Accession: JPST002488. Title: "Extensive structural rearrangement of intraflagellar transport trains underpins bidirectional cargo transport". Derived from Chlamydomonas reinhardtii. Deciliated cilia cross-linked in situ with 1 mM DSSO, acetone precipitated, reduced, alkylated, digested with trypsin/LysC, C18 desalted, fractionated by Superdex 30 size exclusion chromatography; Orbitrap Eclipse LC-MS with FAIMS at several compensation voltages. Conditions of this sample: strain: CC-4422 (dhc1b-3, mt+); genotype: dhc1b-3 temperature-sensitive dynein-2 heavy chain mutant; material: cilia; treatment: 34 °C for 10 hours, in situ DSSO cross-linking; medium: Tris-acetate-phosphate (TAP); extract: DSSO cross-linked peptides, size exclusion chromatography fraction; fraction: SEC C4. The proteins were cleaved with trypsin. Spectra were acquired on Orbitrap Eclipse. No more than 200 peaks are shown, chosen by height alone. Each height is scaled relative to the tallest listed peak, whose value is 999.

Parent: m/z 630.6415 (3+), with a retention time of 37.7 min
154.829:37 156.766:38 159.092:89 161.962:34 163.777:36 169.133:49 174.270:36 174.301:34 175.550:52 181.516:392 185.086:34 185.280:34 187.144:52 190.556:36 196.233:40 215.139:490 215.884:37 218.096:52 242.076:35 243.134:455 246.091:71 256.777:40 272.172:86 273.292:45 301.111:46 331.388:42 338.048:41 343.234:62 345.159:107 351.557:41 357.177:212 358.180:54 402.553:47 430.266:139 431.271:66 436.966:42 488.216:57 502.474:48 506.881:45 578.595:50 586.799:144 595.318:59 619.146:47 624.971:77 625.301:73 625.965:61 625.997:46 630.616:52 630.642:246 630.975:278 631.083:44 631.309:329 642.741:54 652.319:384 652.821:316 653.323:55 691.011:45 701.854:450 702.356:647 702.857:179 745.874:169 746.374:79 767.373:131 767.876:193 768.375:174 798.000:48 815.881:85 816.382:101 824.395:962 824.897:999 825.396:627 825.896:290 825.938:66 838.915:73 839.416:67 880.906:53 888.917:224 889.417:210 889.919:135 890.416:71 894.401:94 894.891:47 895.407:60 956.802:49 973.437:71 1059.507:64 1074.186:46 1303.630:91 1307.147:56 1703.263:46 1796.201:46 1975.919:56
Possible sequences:
1) LENMVMLNERDDSPVK | 99%
Mods: none
Molecular formula: C78H132N22O28S2
Intensity explained: 75%
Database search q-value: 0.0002
Observed mass: 1888.903 Da
Peak identities:
m/z 824.897: y(14)^2+ isotope
m/z 824.395: y(14)^2+
m/z 702.356: y(12)^2+ isotope
m/z 825.396: y(14)^2+ 2nd isotope
m/z 215.139: a(2)
m/z 243.134: b(2)
m/z 701.854: y(12)^2+
m/z 652.319: y(11)^2+
m/z 631.309: prec^3+ 2nd isotope
m/z 652.821: y(11)^2+ isotope
m/z 825.896: y(14)^2+ 3rd isotope
m/z 630.975: prec^3+ isotope
m/z 630.642: prec^3+
m/z 888.917: y(15)^2+
m/z 357.177: b(3)
m/z 889.417: y(15)^2+ isotope
m/z 767.876: y(13)^2+ isotope
m/z 702.857: y(12)^2+ 2nd isotope
m/z 768.375: y(13)^2+ 2nd isotope
m/z 586.799: y(10)^2+
m/z 430.266: y(4)
m/z 889.919: y(15)^2+ 2nd isotope
m/z 767.373: y(13)^2+
m/z 345.159: int(NMV)
m/z 816.382: y(14)-NH3^2+ isotope
m/z 1303.630: y(11)
m/z 815.881: y(14)-NH3^2+
m/z 624.971: prec-NH3^3+
m/z 625.301: prec-NH3^3+ isotope
m/z 246.091: int(NM)
m/z 890.416: y(15)^2+ 3rd isotope
m/z 431.271: y(4) isotope
m/z 1059.507: y(9)
m/z 343.234: y(3)
m/z 488.216: b(4)
m/z 653.323: y(11)^2+ 2nd isotope
m/z 358.180: b(3) isotope
m/z 218.096: int(NM-CO)